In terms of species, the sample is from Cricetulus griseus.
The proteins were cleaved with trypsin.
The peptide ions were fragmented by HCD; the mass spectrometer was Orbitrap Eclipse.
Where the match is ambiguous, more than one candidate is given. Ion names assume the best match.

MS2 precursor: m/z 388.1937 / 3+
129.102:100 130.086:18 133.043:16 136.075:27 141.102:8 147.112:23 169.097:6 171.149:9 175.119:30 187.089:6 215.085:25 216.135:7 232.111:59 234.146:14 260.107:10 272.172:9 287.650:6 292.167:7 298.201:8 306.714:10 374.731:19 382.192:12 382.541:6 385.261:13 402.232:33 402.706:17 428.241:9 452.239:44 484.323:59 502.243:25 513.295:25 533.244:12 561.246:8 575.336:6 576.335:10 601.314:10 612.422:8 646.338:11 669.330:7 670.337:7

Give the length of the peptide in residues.
10 residues.

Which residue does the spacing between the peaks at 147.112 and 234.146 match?
Observed 87.034, residue mass 87.032, matched to serine (S).

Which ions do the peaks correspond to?
- 147.11: y1 +K
- 234.15: y2 +S
- 402.23: y4 +PA
- 402.71: y7(2+) +MRD
- 452.24: y8(2+) +V
- 260.11: b2 +C(+57.02)V
- 129.10: y1-18
- 130.09: y1-17
- 216.14: y2-18
- 133.04: a1
- 232.11: a2
- 382.19: precursor-18(3+)
- 502.24: VMRD internal

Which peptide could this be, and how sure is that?
C(+57.02)VVMRDPASK - almost certain

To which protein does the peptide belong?
Heterogeneous nuclear ribonucleoproteins A2/B1 (Hnrnpa2b1, A0A8C2MXI6), residues 50 to 59 (not unique: other genes encoding it, 1).

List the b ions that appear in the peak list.
b2.

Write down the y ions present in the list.
y1, y2, y4, y7 and y8.

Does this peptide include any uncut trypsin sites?
n = 1; after R5.